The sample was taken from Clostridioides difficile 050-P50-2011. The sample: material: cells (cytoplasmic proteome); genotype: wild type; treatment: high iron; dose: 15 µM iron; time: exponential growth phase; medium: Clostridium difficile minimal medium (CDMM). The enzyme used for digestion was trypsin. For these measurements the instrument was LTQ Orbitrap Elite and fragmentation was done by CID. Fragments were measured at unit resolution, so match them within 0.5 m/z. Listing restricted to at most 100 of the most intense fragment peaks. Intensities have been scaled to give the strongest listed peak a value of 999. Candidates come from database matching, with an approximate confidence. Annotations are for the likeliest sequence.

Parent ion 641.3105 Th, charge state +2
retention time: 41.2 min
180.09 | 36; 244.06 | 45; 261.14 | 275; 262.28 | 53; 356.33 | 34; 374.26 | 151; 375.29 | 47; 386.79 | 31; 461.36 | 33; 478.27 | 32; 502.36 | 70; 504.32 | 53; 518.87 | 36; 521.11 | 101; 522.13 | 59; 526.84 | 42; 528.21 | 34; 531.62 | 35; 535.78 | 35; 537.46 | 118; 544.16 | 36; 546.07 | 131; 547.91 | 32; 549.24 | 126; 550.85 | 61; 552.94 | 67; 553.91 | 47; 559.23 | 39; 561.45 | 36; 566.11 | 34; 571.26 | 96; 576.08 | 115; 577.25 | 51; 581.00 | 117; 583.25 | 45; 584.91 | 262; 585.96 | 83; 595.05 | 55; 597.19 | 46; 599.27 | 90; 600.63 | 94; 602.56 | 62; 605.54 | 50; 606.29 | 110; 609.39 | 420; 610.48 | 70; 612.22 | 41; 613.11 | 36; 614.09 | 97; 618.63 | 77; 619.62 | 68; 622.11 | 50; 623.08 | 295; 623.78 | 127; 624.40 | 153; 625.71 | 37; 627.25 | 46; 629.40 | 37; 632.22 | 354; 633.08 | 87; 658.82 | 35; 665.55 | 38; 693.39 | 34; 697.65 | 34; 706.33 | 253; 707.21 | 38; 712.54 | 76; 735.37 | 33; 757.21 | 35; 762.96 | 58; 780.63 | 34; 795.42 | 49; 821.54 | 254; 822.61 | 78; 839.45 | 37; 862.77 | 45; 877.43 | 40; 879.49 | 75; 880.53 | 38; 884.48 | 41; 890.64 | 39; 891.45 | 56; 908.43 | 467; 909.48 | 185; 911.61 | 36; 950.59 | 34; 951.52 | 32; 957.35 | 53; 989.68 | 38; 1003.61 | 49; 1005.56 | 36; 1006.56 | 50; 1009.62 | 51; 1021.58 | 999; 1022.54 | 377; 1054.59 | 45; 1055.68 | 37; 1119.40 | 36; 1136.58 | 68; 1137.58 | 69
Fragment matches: 706.33 y6+; 821.54 y7+; 908.43 y8+; 1021.58 y9+; 584.91 y10++; 461.36 b4+; 629.40 b6-H2O+; 261.14 y2+ or b2+; 374.26 b3+ or y3+; 632.22 precursor-H2O++; 707.21 y6+ 13C; 822.61 y7+ 13C; 909.48 y8+ 13C; 1022.54 y9+ 13C
Suggested sequence: LM[Oxidation]LSDANM[Oxidation]LNK (prob. 99%)
PTMs: oxidation on M2 and oxidation on M8
Chemical formula: C52H92N14O19S2
Calculated monoisotopic mass: 1280.6105 Da
Precursor mass error: -3.1 ppm
Matched intensity: 41%
Bonds covered: 5 of 10
Precursor neutral mass: 1280.606 Da
Order taken from the database: A6-K11